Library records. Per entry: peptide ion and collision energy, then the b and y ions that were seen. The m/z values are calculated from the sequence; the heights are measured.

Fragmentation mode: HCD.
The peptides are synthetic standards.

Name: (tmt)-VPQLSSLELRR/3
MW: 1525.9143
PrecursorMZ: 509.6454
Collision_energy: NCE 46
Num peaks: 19
175.119 50 y1
222.656 10 y3^2
329.239 100 b1
331.220 1 y2
343.719 2 y5^2
387.235 2 y6^2
426.291 7 b2
430.751 2 y7^2
487.293 2 y8^2
551.322 3 y9^2
554.350 38 b3
573.347 3 y4
599.849 12 y10^2
667.434 4 b4
754.466 2 b5
773.463 3 y6
841.498 2 b6
860.495 5 y7
973.579 2 y8

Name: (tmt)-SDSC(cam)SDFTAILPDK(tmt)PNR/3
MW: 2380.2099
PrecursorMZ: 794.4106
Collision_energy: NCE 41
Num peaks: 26
175.119 18 y1
289.162 1 y2
317.202 7 b1
372.240 37 y4^2
386.215 17 y3
432.229 33 b2
478.280 10 y6^2
519.261 19 b3
534.822 4 y7^2
591.364 1 y8^2
677.406 1 y10^2
679.292 20 b4
743.473 53 y4
766.324 13 b5
858.500 4 y5
881.351 100 b6
955.552 36 y6
1028.419 16 b7
1068.636 12 y7
1129.467 14 b8
1181.720 5 y8
1200.504 13 b9
1252.757 5 y9
1313.588 3 b10
1353.805 3 y10
1426.672 1 b11

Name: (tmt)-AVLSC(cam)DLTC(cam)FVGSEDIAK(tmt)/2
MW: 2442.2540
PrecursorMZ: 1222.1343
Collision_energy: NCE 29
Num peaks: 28
301.207 46 b1
376.276 100 y1
400.276 78 b2
447.313 58 y2
513.360 65 b3
560.397 75 y3
600.392 30 b4
675.424 30 y4
760.422 13 b5
804.466 20 y5
875.449 99 b6
891.498 19 y6
948.520 99 y7
988.534 44 b7
1047.588 40 y8
1089.581 47 b8
1194.657 40 y9
1249.612 26 b9
1354.687 35 y10
1396.680 27 b10
1455.735 27 y11
1495.749 35 b11
1552.770 13 b12
1568.819 46 y12
1683.846 11 y13
1768.845 7 b14
1883.872 22 b15
1930.909 16 y15

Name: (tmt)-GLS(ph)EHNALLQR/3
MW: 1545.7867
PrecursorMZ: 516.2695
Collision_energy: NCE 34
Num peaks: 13
175.119 38 y1
287.192 5 b1
303.178 14 y2
400.276 12 b2
416.262 48 y3
426.246 21 y7^2
474.213 11 b6^2
509.731 12 b7^2
529.346 60 y4
566.273 3 b8^2
600.383 86 y5
714.426 100 y6
851.485 4 y7

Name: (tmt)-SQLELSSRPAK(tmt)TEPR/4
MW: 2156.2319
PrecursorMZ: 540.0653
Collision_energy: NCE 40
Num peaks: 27
175.119 27 y1
272.172 100 y2
317.202 6 b1
401.214 1 y3
445.261 24 b2
465.782 1 y6^2
490.958 10 y11^3
502.262 1 y4
514.309 18 y7^2
558.345 16 b3
565.822 6 b8^2
571.667 2 y13^3
586.349 6 b12^3
614.348 4 b9^2
629.363 32 b13^3
635.875 1 y9^2
649.867 2 b10^2
661.714 4 b14^3
679.391 2 y10^2
687.387 25 b4
735.933 4 y11^2
800.472 9 b5
856.996 5 y13^2
887.504 2 b6
921.026 1 y14^2
974.536 1 b7
1027.610 2 y7

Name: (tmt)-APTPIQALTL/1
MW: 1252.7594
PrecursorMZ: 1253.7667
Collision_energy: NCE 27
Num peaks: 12
301.207 34 b1
398.260 2 b2
499.308 62 b3
545.329 5 y5
709.445 56 b5
755.466 28 y7
837.503 58 b6
856.514 2 y8
908.540 73 b7
953.567 83 y9
1021.624 100 b8
1122.672 64 b9

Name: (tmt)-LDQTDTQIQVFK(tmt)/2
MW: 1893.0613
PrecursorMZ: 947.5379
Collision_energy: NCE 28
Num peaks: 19
343.254 32 b1
376.276 70 y1
458.281 100 b2
523.344 70 y2
586.340 18 b3
622.413 25 y3
750.471 32 y4
802.414 94 b5
863.555 28 y5
903.462 15 b6
991.614 12 y6
1031.521 26 b7
1092.661 72 y7
1144.605 31 b8
1207.688 12 y8
1272.663 21 b9
1371.732 37 b10
1436.795 37 y10
1518.800 19 b11

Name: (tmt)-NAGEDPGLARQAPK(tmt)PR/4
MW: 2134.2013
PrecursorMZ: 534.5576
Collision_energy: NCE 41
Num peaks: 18
175.119 2 y1
272.172 2 y2
344.213 5 b1
363.745 1 y4^2
399.263 1 y5^2
415.250 4 b2
441.612 1 y10^3
463.293 2 y6^2
472.272 4 b3
473.963 100 y11^3
601.314 6 b4
622.020 1 b14^3
654.370 2 b15^3
661.915 3 y10^2
710.441 8 y11^2
716.341 34 b5
726.482 1 y4
870.415 1 b7

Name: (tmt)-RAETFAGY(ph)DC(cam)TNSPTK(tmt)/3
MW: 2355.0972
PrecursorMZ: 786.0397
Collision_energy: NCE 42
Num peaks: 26
193.639 4 b1^2
287.692 12 y3^2
293.679 12 b3^2
344.203 9 b4^2
376.276 74 y1
386.271 17 b1
417.737 18 b5^2
453.256 21 b6^2
457.308 5 b2
477.323 56 y2
481.766 33 b7^2
574.376 100 y3
586.351 16 b3
603.281 15 b8^2
660.795 42 b9^2
661.408 38 y4
687.399 7 b4
740.810 4 b10^2
775.451 14 y5
834.467 11 b5
876.499 5 y6
905.504 7 b6
962.526 12 b7
1036.529 4 y7
1205.555 3 b8
1320.582 8 b9

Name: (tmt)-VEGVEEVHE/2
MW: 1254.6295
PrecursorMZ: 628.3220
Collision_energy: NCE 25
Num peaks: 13
148.060 2 y1
285.119 87 y2
329.239 4 b1
384.188 19 y3
458.281 4 b2
513.230 4 y4
554.795 100 b8^2
614.371 7 b4
642.273 2 y5
743.414 7 b5
798.363 2 y7
872.456 34 b6
971.525 74 b7

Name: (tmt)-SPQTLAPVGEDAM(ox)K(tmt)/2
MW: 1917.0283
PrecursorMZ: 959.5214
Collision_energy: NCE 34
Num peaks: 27
317.202 100 b1
376.276 30 y1
414.255 2 b2
523.311 5 y2
542.314 21 b3
546.284 3 y8^2
581.802 1 y9^2
594.348 24 y3
643.361 38 b4
709.375 5 y4
756.445 54 b5
801.424 5 y13^2
827.482 75 b6
838.418 1 y5
895.439 8 y6
924.535 2 b7
994.508 2 y7
1023.604 8 b8
1080.625 3 b9
1091.560 25 y8
1162.598 9 y9
1209.668 2 b10
1275.682 2 y10
1324.695 7 b11
1376.729 1 y11
1395.732 1 b12
1601.841 1 y13

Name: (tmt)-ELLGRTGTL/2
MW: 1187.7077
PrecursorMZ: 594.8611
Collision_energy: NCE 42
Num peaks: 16
132.102 21 y1
233.150 28 y2
290.171 3 y3
359.213 100 b1
391.219 4 y4
399.755 38 b5^2
450.279 3 b6^2
472.297 82 b2
478.790 8 b7^2
529.314 22 b8^2
547.320 5 y5
585.381 75 b3
604.341 26 y6
642.402 36 b4
717.425 37 y7
830.509 42 y8

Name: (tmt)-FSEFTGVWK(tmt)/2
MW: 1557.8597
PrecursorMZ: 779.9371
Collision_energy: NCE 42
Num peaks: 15
376.276 85 y1
377.239 63 b1
464.271 43 b2
562.355 100 y2
593.313 90 b3
661.423 14 y3
718.445 35 y4
740.382 39 b4
819.493 23 y5
841.429 27 b5
898.451 73 b6
966.561 14 y6
997.519 27 b7
1095.604 4 y7
1182.636 9 y8